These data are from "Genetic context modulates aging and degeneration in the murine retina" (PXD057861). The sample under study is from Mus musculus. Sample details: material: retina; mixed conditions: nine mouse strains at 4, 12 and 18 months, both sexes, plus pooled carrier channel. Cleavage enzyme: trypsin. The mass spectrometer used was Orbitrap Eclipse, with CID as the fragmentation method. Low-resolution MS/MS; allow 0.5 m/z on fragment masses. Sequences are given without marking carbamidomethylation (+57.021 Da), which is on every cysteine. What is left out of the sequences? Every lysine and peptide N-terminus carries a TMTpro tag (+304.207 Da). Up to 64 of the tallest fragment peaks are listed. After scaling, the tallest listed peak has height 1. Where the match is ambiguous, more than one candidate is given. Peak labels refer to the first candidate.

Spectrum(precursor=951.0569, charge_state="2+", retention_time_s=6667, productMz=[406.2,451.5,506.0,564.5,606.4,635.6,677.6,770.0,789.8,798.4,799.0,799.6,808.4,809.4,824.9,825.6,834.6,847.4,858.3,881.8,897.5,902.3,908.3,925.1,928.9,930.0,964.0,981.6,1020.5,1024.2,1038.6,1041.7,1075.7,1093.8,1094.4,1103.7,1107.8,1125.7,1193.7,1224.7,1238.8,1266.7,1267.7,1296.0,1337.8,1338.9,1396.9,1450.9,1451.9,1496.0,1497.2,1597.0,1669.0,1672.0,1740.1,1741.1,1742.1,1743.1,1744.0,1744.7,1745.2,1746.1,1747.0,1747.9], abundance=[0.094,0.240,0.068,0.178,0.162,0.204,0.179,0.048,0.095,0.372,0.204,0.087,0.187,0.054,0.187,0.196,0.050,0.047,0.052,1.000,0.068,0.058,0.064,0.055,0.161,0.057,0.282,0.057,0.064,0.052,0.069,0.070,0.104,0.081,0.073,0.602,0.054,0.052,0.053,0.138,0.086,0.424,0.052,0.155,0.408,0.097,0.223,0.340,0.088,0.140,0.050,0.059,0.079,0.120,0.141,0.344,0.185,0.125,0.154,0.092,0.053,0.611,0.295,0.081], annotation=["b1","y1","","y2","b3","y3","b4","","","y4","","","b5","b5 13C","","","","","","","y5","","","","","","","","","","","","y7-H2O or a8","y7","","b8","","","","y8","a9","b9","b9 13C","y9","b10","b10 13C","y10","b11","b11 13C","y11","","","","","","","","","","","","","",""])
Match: TVTAMD[Dehydrated]VVYALK, 90%
PTMs: dehydration on D6; Theoretical neutral mass: 1900.0989 Da; Precursor mass error: +0.2 ppm; Precursor neutral mass: 1900.099 Da; Order not fixed by the main ion series: D6-V7